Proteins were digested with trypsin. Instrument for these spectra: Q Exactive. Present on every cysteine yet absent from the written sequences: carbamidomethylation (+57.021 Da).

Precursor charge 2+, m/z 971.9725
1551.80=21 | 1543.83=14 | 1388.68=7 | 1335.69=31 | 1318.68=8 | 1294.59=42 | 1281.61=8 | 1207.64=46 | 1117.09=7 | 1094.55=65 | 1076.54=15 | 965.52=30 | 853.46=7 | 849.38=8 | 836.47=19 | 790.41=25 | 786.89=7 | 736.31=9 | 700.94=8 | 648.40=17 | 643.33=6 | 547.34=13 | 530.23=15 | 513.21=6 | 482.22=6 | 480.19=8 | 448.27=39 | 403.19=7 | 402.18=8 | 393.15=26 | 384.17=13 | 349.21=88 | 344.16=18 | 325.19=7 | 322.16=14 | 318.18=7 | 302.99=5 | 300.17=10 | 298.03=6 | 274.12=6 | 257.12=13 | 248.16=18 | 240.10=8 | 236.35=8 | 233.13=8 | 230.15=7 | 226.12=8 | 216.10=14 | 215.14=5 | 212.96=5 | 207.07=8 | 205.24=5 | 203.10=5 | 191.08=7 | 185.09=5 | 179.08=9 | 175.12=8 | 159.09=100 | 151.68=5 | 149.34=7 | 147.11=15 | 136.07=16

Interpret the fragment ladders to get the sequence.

The precursor at m/z 971.9725, charge 2+, has a neutral mass of 1941.930 Da.

The y ladder begins at 19.018 (water plus a proton) and is read from the C-terminus:
y1 147.11: +128.09 = K
y2 248.16: +101.05 = T
y3 349.21: +101.05 = T
y4 448.27: +99.06 = V
y5 547.34: +99.07 = V
y6 648.40: +101.06 = T
y8 836.47: +188.07 = a gap that fits G + M, or S + T (order open)
y9 965.52: +129.05 = E
y10 1094.55: +129.03 = E
y11 1207.64: +113.09 = L/I
y12 1335.69: +128.05 = Q
Going from the last y ion to the whole peptide (MH+): 607.25 = unidentified residues

For the b series, read from the N-terminus and start from a proton (1.007):
b1 207.07: +206.06 = Y with the terminal +43.01
b2 393.15: +186.08 = W
b3 480.19: +87.04 = S
b5 736.31: +256.12 = possibly Q + Q
b6 849.38: +113.07 = L/I

Joining the ladders at b 480.19 and y 1335.69: 128.06 = Q

Reading, N- to C-terminus: [Carbamyl]-YWSQQLEE[188.07 Da]TVVTTK (unresolved stretches are given as masses). L stands for leucine or isoleucine, which have the same mass.

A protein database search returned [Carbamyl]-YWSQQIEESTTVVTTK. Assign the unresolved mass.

188.07 = ST (calculated 188.080)
The peptide's calculated mass is 1941.932 Da.

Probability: 85%
Ion assignments: 136.07 imm(Y); 147.11 y1; 159.09 imm(W); 179.08 a1; 185.09 internal TT-H2O; 203.10 internal TT; 207.07 b1; 216.10 internal SQ; 230.15 y2-H2O; 248.16 y2; 257.12 internal QQ; 274.12 internal WS; 344.16 internal SQQ; 349.21 y3; 384.17 internal WSQ-H2O; 393.15 b2; 402.18 internal WSQ; 448.27 y4; 480.19 b3; 530.23 internal WSQQ; 547.34 y5; 648.40 y6; 736.31 b5; 836.47 y8; 849.38 b6; 965.52 y9; 1076.54 y10-H2O; 1094.55 y10; 1207.64 y11; 1318.68 y12-NH3; 1335.69 y12